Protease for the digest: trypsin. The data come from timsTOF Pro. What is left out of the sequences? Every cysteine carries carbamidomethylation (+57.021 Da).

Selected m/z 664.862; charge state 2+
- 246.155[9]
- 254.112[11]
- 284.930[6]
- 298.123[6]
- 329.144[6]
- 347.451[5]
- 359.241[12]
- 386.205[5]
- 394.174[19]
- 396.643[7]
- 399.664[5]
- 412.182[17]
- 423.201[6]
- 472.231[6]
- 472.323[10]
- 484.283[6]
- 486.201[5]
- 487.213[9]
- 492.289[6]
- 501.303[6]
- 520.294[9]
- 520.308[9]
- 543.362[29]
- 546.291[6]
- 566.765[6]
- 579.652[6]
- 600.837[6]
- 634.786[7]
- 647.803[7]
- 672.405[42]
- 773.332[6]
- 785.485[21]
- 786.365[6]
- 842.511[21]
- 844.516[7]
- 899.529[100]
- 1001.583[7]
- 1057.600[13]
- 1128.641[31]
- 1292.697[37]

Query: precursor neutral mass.
1327.709 Da, where the mass equals 2 times (m/z − 1.00728).

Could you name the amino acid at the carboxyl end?
Arginine, written R.

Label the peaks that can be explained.
| m/z | ion |
|---|---|
| 246.155 | y2 |
| 254.112 | b3-H2O |
| 329.144 | b4 |
| 359.241 | y3 |
| 412.182 | b5-H2O |
| 472.323 | y4 |
| 487.213 | b6 |
| 492.289 | y10-NH3^2+ |
| 520.294 | y11-H2O^2+ |
| 543.362 | y5 |
| 672.405 | y6 |
| 785.485 | y7 |
| 786.365 | b9 |
| 842.511 | y8 |
| 899.529 | y9 |
| 1057.600 | y11 |
| 1128.641 | y12 |

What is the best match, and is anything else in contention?
EAAGTGGLEALIAR - 99%